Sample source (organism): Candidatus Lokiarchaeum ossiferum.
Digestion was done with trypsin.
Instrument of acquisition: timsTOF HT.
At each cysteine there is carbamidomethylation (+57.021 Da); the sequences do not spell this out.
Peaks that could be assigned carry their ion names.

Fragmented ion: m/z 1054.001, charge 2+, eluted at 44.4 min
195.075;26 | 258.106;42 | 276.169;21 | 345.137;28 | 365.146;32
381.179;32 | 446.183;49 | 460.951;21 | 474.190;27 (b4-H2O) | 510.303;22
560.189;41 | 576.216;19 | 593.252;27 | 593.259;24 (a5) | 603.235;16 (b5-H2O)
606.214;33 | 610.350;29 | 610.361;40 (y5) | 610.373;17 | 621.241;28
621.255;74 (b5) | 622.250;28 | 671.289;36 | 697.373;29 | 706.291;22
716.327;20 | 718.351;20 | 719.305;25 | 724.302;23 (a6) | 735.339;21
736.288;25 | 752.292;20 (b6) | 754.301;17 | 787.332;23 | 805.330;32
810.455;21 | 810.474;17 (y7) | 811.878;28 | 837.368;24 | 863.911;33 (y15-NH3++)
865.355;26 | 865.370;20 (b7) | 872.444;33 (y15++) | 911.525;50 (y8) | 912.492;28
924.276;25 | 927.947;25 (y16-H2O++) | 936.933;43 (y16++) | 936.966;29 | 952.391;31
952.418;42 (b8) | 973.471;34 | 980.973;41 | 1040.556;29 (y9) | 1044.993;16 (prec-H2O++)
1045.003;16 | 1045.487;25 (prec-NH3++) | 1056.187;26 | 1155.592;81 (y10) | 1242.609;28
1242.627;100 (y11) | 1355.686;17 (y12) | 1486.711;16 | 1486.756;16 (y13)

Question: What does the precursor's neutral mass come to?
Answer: It is 2105.987 Da, since (m/z − 1.00728) × 2 gives that value.

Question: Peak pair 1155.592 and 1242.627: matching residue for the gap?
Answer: They sit 87.035 apart, and that matches serine (S) (residue mass 87.032).

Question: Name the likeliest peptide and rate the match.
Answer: {"FSEQEMLSDETLSTSFKK": "99%"}

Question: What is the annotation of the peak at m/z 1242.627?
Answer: The ion y11 gives the peak at m/z 1242.627; it corresponds to the last 11 residues (SDETLSTSFKK), charge 1+.